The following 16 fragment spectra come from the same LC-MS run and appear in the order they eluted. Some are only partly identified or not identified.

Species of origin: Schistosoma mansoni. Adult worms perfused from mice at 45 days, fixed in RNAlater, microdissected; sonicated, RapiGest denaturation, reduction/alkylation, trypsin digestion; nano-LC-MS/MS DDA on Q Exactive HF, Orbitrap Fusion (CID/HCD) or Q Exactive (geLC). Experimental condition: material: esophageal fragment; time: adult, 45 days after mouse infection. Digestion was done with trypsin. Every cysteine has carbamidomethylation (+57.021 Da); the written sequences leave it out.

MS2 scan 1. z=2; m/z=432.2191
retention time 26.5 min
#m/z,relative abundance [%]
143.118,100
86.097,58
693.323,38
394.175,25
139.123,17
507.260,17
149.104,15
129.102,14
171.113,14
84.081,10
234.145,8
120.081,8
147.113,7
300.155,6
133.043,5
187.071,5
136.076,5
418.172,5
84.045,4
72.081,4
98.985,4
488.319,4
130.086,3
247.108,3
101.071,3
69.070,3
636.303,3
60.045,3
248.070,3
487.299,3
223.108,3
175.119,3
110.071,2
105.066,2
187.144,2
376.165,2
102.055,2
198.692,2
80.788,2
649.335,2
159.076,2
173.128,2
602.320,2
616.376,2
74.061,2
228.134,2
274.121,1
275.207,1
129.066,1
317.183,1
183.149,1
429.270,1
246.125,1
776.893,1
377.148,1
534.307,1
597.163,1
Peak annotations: 60.045 imm. S, 84.045 imm. E-H2O, 84.081 imm. K-NH3, 86.097 imm. L/I, 102.055 imm. E, 129.102 y1-H2O, 130.086 y1-NH3, 133.043 imm. C(cam), 143.118 a2, 147.113 y1, 159.076 internal-GE-CO, 171.113 b2, 187.071 internal-GE, 228.134 b3, 234.145 y2, 246.125 internal-IC-CO, 248.070 internal-CS, 274.121 internal-IC, 300.155 internal-IGE, 376.165 y3-H2O, 377.148 y3-NH3, 394.175 y3, 507.260 y4, 636.303 y5, 693.323 y6
Best candidate: GIGEICSK (prob. 99%)
Theoretical neutral mass: 862.4219 Da | Matched intensity: 76% | Taxon: Schistosoma mansoni

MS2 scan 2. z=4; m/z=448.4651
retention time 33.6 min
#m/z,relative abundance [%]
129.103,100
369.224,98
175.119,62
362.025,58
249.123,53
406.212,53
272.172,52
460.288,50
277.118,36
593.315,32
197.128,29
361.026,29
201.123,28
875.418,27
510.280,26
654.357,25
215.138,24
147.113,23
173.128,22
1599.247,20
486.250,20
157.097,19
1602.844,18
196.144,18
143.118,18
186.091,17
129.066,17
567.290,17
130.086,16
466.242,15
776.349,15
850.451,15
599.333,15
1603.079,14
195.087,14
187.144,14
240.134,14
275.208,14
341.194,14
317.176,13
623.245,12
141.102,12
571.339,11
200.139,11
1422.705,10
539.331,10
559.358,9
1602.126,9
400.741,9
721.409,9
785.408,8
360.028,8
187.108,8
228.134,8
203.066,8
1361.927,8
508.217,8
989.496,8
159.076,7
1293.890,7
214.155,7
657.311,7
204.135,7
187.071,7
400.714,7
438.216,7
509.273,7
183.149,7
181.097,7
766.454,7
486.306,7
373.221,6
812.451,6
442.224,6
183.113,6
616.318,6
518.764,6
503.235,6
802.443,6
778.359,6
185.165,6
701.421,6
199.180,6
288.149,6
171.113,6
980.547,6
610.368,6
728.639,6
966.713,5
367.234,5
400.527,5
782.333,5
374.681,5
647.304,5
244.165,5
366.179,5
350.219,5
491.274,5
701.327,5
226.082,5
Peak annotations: 175.119 y1, 249.123 a2, 272.172 y2, 277.118 b2, 373.221 y3, 400.527 y10+++, 510.280 y4, 593.315 y5-CH4SO, 657.311 y5, 701.327 y12++, 721.409 y6-CH4SO, 785.408 y6, 850.451 y7-CH4SO
Best candidate: FEISDVDAEKM(+15.99)HTPR (prob. 99%)
Theoretical neutral mass: 1789.8305 Da | Matched intensity: 20% | Taxon: Schistosoma mansoni

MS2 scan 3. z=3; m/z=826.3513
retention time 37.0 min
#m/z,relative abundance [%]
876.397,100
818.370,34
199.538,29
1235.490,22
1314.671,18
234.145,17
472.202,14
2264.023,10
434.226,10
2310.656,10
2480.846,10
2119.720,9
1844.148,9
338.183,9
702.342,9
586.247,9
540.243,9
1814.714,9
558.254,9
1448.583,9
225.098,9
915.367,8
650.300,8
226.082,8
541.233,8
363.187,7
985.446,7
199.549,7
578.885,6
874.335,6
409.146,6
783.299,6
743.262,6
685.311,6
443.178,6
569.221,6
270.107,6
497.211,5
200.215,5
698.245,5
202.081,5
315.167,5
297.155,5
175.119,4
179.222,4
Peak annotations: 202.081 internal-NS, 226.082 b2-H2O, 234.145 y2, 297.155 internal-SNL-H2O, 315.167 internal-SNL, 363.187 y3, 434.226 y4, 443.178 internal-EPES, 472.202 internal-PGTTD, 540.243 b5-H2O, 558.254 b5, 586.247 internal-PGTTDN, 650.300 y6, 876.397 y8, 1235.490 y11
Best candidate: ENSNLPGTTDNVDDEPESEAESK (prob. 90%)
Theoretical neutral mass: 2476.0361 Da | Matched intensity: 46% | Taxon: Schistosoma mansoni

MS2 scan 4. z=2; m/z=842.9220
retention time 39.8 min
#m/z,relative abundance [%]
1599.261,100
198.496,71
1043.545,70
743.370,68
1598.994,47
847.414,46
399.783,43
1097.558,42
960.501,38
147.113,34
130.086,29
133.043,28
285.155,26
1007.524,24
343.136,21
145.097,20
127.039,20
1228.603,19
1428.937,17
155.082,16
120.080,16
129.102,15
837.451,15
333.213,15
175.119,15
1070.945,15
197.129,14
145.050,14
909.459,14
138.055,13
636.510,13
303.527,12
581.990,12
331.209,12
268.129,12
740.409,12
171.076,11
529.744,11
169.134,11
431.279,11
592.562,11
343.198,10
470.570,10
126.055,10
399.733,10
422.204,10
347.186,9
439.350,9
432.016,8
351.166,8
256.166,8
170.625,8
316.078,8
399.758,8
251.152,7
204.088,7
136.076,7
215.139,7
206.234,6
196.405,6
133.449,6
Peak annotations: 129.102 y1-H2O, 130.086 y1-NH3, 147.113 y1, 256.166 internal-LAA, 268.129 b3-NH3, 285.155 b3, 333.213 y3, 343.198 internal-GLTA, 847.414 y8, 909.459 b9, 960.501 y9, 1097.558 y10, 1228.603 y11
Best candidate: NGLTAMHLAAQEDSVK (prob. 99%)
Theoretical neutral mass: 1683.8250 Da | Matched intensity: 25%

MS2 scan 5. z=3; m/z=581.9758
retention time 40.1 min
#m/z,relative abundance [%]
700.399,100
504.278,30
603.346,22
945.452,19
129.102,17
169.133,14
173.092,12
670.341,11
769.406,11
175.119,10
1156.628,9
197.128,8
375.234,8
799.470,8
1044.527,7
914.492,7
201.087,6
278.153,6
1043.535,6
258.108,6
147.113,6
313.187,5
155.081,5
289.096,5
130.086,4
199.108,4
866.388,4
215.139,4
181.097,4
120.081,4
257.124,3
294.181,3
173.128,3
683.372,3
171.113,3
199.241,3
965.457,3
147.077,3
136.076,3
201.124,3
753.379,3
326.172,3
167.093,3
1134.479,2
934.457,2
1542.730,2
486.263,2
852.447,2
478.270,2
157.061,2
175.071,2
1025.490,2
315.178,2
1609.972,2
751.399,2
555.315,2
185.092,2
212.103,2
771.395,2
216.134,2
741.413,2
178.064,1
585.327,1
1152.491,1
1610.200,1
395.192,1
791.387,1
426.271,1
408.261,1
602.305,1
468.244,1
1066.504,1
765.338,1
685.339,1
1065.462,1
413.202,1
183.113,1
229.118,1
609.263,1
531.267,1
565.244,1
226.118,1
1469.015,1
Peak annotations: 147.077 a2, 157.061 b2-H2O, 169.133 internal-VP-CO, 171.113 internal-TP-CO, 173.128 internal-SI-CO, 175.071 b2, 175.119 y1, 181.097 internal-TP-H2O, 183.113 internal-SI-H2O, 185.092 internal-PS, 197.128 internal-VP, 199.108 internal-TP, 201.124 internal-SI, 216.134 internal-SK, 229.118 internal-VE, 258.108 b3-H2O, 313.187 internal-PSK, 326.172 internal-PVE, 375.234 y3, 413.202 internal-PVES, 426.271 internal-PSKL, 486.263 y4-H2O, 504.278 y4, 555.315 internal-PSKLE, 603.346 y5, 670.341 internal-PSKLED, 683.372 b7-H2O, 685.339 b13++, 700.399 y6, 799.470 y7, 914.492 y8, 945.452 b9, 1043.535 y9, 1044.527 b10, 1156.628 y10
Best candidate: SSTPSKLEDVPVESIR (prob. 99%)
Theoretical neutral mass: 1742.9050 Da | Matched intensity: 68%

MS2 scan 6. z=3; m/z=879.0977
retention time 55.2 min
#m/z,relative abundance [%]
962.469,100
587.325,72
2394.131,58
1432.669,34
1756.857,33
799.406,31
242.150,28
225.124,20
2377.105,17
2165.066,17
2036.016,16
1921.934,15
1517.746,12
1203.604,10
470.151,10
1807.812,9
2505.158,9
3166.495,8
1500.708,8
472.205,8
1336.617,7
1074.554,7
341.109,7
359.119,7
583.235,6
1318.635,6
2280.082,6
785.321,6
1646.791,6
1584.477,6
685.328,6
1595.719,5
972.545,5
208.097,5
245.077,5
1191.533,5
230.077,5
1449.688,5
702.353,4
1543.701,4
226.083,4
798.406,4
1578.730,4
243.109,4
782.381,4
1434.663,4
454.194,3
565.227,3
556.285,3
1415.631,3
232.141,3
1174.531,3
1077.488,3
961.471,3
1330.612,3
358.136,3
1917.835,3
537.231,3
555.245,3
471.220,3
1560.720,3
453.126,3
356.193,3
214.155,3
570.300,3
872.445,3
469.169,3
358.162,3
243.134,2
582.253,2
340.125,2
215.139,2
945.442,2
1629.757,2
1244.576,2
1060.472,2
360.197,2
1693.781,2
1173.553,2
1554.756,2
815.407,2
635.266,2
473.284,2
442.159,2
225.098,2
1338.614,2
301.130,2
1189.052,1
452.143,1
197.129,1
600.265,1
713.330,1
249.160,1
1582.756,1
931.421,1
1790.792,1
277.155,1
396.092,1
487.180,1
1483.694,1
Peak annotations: 214.155 a2, 215.139 internal-EL-CO, 225.124 b2-NH3, 230.077 internal-ND, 232.141 y2, 242.150 b2, 243.109 internal-QN, 243.134 internal-EL, 245.077 internal-DE, 249.160 internal-LY-CO, 277.155 internal-LY, 341.109 internal-NDE-H2O, 356.193 b3, 358.136 internal-QND, 358.162 internal-DEL, 359.119 internal-NDE, 360.197 y3, 454.194 b4-NH3, 471.220 b4, 472.205 internal-NDEL, 473.284 y4, 487.180 internal-QNDE, 570.300 y5-NH3, 582.253 b5-H2O, 583.235 b5-NH3, 587.325 y5, 600.265 b5, 685.328 y6-NH3, 702.353 y6, 782.381 y7-NH3, 799.406 y7, 945.442 y8-NH3, 962.469 y8, 1060.472 y9-NH3, 1077.488 y9, 1189.052 y20-NH3++, 1191.533 y10, 1330.612 y11-NH3, 1500.708 y13-NH3, 1517.746 y13, 1629.757 y14-NH3, 1646.791 y14, 2036.016 y17, 2165.066 y18, 2280.082 y19, 2377.105 y20-NH3, 2394.131 y20, 2505.158 y21-NH3
Best candidate: IQNDELYLEGIRNDYPDNLQGR (prob. 99%)
Theoretical neutral mass: 2634.2674 Da | Matched intensity: 67%

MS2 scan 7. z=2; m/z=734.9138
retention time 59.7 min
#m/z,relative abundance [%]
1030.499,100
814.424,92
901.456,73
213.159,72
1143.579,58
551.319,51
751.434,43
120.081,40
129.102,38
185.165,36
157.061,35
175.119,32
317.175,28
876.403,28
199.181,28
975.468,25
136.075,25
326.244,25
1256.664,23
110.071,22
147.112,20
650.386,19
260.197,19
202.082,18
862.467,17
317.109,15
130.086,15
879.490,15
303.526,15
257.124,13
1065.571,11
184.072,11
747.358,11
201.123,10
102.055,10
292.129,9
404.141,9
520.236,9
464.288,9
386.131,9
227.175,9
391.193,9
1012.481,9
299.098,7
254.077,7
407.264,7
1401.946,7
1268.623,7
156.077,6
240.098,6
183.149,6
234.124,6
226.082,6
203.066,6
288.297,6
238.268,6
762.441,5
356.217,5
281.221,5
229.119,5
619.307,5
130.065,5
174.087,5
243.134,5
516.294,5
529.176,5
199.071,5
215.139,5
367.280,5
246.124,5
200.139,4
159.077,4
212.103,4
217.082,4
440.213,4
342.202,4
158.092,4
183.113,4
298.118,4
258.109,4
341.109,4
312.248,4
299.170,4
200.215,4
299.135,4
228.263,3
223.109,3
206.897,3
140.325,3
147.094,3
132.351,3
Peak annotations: 102.055 imm. E, 158.092 y1-NH3, 175.119 y1, 185.165 a2, 213.159 b2, 299.135 internal-PSN, 326.244 b3, 356.217 internal-LIE, 516.294 y4, 814.424 y7, 901.456 y8, 1012.481 y9-H2O, 1030.499 y9, 1143.579 y10, 1256.664 y11
Best candidate: LVLIESPSNPLMR (prob. 99%)
Theoretical neutral mass: 1467.8119 Da | Matched intensity: 39%

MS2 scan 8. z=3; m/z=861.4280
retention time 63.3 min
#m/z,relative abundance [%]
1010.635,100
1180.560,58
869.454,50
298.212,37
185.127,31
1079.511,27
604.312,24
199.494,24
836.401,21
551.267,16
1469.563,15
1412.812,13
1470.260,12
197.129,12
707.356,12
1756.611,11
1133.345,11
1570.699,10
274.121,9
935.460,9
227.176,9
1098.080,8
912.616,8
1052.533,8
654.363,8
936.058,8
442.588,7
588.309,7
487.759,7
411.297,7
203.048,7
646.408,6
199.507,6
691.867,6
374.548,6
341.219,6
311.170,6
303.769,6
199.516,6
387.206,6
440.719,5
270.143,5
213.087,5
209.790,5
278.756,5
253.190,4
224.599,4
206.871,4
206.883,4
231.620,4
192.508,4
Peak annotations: 185.127 b2, 298.212 b3, 411.297 b4, 551.267 y5, 707.356 y7, 836.401 y8, 935.460 y9, 1079.511 y11, 1180.560 y12
Best candidate: ALLLAYAETENNVTGSVEGVTSTDK (prob. 90%)
Theoretical neutral mass: 2581.2759 Da | Matched intensity: 32%

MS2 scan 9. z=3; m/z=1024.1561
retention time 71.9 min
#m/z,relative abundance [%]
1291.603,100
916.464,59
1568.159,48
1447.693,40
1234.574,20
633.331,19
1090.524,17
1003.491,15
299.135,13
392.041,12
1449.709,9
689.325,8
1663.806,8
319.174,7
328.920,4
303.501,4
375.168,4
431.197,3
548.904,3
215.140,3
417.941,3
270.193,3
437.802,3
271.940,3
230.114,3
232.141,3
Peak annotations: 215.140 b2, 230.114 internal-QT, 232.141 y2, 319.174 y3, 375.168 b3, 633.331 y6, 689.325 b6, 916.464 y8, 1003.491 y9, 1090.524 y10, 1234.574 y12, 1291.603 y13, 1447.693 y15
Best candidate: TICSNLSGDLFSQTVGVGGSSSPWSNISGR (prob. 90%)
Theoretical neutral mass: 3069.4462 Da | Matched intensity: 72%

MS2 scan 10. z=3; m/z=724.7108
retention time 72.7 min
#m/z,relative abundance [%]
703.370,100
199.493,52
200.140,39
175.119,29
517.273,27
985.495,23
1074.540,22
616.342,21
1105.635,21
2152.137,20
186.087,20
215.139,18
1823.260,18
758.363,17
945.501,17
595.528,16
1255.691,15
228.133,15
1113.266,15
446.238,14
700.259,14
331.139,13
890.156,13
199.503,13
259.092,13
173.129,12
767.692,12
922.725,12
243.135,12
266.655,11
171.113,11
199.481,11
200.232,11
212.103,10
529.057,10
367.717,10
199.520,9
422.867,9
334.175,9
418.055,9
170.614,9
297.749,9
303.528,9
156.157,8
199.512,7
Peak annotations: 200.140 a2, 228.133 b2, 446.238 y4, 517.273 y5, 616.342 y6, 703.370 y7, 945.501 y9, 985.495 b9, 1074.540 y10
Best candidate: NLKSDLNEALEELSVANNAK (prob. 90%)
Theoretical neutral mass: 2171.1070 Da | Matched intensity: 36%

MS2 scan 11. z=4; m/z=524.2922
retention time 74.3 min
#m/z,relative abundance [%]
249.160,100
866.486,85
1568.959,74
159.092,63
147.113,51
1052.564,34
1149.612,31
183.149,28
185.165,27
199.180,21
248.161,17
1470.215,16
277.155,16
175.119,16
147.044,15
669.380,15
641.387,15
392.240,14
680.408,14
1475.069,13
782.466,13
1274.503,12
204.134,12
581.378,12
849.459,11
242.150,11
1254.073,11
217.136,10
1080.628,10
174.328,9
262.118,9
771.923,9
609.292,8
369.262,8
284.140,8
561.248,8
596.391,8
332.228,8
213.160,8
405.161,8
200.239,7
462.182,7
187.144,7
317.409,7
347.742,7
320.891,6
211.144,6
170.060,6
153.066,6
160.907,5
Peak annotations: 147.113 y1, 159.092 imm. W, 185.165 internal-LV-CO, 213.160 internal-LV, 248.161 y2, 249.160 a2, 277.155 b2, 284.140 internal-WP, 369.262 internal-VLR, 680.408 y5, 849.459 y6-NH3, 866.486 y6, 1052.564 y7, 1149.612 y8
Best candidate: YLVLRNWPWWRLYTK (prob. 99%)
Theoretical neutral mass: 2093.1363 Da | Matched intensity: 51%

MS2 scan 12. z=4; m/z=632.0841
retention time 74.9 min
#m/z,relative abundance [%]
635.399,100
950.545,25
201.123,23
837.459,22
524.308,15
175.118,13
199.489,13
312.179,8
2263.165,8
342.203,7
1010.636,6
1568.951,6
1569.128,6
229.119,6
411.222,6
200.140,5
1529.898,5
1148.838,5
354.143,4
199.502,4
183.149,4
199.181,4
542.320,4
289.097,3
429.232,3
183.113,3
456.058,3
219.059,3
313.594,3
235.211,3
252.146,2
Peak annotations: 175.118 y1, 183.113 b2-H2O, 201.123 b2, 229.119 internal-LD, 289.097 internal-CQ, 312.179 y2, 342.203 internal-LDL, 411.222 b4-H2O, 429.232 b4, 524.308 b5-H2O, 542.320 b5, 635.399 y5, 837.459 y7, 950.545 y8
Best candidate: TVLDLINYCQQNILSDPLIHR (prob. 90%)
Theoretical neutral mass: 2524.3108 Da | Matched intensity: 74%

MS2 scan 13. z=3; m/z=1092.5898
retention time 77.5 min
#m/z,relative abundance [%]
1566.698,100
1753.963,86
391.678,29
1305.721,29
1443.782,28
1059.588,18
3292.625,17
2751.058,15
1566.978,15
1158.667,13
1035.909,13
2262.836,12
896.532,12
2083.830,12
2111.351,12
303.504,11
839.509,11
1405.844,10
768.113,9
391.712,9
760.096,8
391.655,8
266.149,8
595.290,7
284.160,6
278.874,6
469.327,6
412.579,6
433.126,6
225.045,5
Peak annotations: 266.149 internal-PVS-H2O, 284.160 internal-PVS, 839.509 y8, 896.532 y9, 1059.588 y10, 1158.667 y11, 1305.721 y12, 1753.963 y16
Best candidate: LLPVSSVDSVSFAGYPTLHFVYGGPGIQLVR (prob. 60%)

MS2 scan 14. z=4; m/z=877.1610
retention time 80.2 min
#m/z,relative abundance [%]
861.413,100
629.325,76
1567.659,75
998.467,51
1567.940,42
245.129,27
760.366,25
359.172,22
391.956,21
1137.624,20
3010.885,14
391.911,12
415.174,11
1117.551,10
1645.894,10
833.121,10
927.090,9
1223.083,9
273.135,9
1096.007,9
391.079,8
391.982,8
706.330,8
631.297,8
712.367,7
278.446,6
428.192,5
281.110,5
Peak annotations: 245.129 internal-PF, 359.172 internal-PFN, 415.174 internal-NNW, 629.325 y5, 760.366 y6, 861.413 y7, 998.467 y8, 1223.083 y20++
Best candidate: AAPFNNWMEQTEEDLRDTFIVHTMPEVER (prob. 60%)

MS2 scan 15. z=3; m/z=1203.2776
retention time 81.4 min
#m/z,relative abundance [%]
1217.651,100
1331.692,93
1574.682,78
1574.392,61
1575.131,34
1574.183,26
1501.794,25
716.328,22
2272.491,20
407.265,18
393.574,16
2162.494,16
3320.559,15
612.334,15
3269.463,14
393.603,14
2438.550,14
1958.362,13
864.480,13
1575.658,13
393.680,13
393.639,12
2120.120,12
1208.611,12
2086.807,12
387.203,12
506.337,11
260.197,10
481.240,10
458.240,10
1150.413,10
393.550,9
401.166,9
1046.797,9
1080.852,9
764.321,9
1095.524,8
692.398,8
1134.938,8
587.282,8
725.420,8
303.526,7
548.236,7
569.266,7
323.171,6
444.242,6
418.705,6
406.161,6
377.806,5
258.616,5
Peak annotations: 260.197 y2, 401.166 internal-AAEE, 406.161 internal-EEF, 407.265 y3, 506.337 y4, 548.236 b5, 692.398 y6, 764.321 b7-H2O, 864.480 y8, 1217.651 y11, 1331.692 y12, 1501.794 y14
Best candidate: FAAEEFSVPAATSAIITDDGIGINPQQTAGEVFLK (prob. 90%)
Theoretical neutral mass: 3606.8094 Da | Matched intensity: 35% | Taxon: Schistosoma mansoni

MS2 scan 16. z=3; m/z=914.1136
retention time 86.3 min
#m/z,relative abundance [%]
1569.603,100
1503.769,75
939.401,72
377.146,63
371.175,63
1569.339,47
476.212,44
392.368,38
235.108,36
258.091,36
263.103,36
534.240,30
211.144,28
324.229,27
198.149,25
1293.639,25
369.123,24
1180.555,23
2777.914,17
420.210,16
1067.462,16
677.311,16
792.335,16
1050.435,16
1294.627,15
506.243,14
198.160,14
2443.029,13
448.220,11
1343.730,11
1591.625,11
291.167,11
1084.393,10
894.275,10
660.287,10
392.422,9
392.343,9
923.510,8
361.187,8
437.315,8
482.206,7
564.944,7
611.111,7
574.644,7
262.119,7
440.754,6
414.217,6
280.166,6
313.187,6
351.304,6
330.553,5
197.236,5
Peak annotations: 211.144 internal-PI, 235.108 a2, 258.091 internal-PC, 262.119 internal-FN, 263.103 b2, 291.167 y3, 313.187 internal-NVV, 324.229 internal-PII, 361.187 internal-FNV, 371.175 internal-PCL, 377.146 b3, 420.210 y4, 437.315 internal-PIII, 448.220 a4, 476.212 b4, 534.240 y9++, 660.287 y6-NH3, 677.311 y6, 792.335 y7, 939.401 y8, 1050.435 y9-NH3, 1067.462 y9, 1180.555 y10, 1293.639 y11, 1503.769 y13
Best candidate: DFNVVEPCLYPIIIQFDQEEGSK (prob. 99%)
Theoretical neutral mass: 2739.3102 Da | Matched intensity: 62%